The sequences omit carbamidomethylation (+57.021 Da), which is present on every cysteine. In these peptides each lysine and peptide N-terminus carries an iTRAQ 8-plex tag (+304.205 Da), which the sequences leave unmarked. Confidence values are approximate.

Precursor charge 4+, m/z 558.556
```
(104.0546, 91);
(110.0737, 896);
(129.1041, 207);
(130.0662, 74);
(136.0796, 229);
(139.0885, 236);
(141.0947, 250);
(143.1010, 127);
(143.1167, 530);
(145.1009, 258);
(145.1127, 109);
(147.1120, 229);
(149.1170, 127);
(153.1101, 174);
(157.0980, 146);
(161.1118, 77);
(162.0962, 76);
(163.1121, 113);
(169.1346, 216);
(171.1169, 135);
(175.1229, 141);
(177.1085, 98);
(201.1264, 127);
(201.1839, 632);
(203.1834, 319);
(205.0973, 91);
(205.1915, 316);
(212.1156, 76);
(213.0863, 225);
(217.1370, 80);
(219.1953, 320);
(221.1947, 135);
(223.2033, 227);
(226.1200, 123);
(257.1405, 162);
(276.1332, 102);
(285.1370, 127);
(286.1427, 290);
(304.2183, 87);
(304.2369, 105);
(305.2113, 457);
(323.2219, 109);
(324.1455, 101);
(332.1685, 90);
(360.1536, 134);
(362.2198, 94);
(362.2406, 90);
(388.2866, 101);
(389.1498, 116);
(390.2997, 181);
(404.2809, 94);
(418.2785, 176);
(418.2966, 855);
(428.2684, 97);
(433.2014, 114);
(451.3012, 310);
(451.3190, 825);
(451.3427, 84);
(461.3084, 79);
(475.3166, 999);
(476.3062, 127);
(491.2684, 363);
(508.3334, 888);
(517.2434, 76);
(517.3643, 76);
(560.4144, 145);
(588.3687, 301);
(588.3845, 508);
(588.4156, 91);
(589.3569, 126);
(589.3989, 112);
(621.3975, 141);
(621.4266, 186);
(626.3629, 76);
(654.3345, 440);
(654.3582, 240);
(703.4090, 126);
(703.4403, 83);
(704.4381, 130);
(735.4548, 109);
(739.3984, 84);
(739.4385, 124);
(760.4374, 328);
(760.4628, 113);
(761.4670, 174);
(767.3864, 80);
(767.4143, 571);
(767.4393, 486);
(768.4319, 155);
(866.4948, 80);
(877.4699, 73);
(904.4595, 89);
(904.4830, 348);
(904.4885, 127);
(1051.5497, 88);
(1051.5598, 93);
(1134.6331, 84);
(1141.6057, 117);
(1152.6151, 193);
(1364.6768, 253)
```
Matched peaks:
- y(1), 451.3190
- y(2), 508.3334
- y(3), 621.4266
- b(1), 362.2406
- b(2), 491.2684
- b(3), 654.3345
- b(4), 767.4143
- b(5), 904.4830
- b(6), 1051.5497
- b(7), 1152.6151
- b(9), 1364.6768
- internal PDF, 360.1536
- H immonium, 110.0737
- whole tag, 305.2113
Candidate peptides: {"GEYIHFTPDFVLGK": "very high, 99%"}
PTMs: only the fixed ones
Elemental formula: C92[13C]14H159N23[15N]2O27
Monoisotopic mass: 2230.2248 Da
Share of listed intensity explained: 27%
Cleavages seen: 11 of 13
Order taken from the database: P8-D9, F10-V11

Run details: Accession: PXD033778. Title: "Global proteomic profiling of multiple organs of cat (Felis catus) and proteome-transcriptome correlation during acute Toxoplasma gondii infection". The biological source of the sample is Felis catus. Sample conditions: time: 7 days post-infection. The digest was prepared with trypsin. Mass spectrometer: TripleTOF 5600.